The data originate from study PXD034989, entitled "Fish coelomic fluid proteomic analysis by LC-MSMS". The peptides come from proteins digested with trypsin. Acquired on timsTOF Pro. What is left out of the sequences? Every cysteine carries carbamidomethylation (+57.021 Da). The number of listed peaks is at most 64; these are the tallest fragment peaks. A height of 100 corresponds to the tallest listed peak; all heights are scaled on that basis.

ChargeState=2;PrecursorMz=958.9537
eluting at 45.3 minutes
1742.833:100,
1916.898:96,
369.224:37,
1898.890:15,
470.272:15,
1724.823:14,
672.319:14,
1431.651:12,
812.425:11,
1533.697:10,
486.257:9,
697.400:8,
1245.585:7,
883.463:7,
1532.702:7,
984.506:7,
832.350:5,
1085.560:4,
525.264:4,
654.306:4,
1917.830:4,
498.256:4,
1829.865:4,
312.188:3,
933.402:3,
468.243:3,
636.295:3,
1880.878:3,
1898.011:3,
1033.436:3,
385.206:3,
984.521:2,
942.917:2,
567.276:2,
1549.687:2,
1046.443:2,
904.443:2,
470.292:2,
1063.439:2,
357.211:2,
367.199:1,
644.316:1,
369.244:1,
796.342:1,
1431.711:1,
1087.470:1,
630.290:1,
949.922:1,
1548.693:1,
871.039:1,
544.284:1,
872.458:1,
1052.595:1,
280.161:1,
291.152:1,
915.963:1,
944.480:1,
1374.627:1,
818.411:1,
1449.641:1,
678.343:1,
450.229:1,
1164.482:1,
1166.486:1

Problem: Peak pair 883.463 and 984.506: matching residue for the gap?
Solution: Spacing 101.043 -> threonine (T), residue mass 101.048.

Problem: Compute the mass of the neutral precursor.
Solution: The value is 1915.893 Da, the product of (m/z − 1.00728) and 2.

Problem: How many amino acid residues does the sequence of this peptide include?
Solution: 18 residues in total.

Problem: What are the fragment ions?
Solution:
ion	m/z
y16	1742.833
parent	1916.898
y3	369.224
y4	470.272
y16-H2O	1724.823
b7	672.319
y13	1431.651
y7	812.425
y14 isotope	1533.697
b5	486.257
y6	697.400
y11	1245.585
y8	883.463
y14	1532.702
y9	984.506
b8	832.350
y10	1085.560
b6-H2O	525.264
b7-H2O	654.306
internal PLTGE	498.256
y17	1829.865
b9	933.402
b5-H2O	468.243
b4	385.206
b15 isotope	1549.687
a4	357.211
b4-H2O	367.199
b11-H2O	1087.470
b15	1548.693
y12	1374.627

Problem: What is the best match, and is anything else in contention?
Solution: SSPLTGECTTADNITPPR, near certain

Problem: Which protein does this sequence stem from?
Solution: Fibronectin (A0A8C2EHL3, Cyprinus carpio), residues 1908 to 1925 (other genes whose proteins hold it: 51).

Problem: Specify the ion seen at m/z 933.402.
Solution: That peak, m/z 933.402, is b9: the first 9 residues (SSPLTGECT), charge 1+.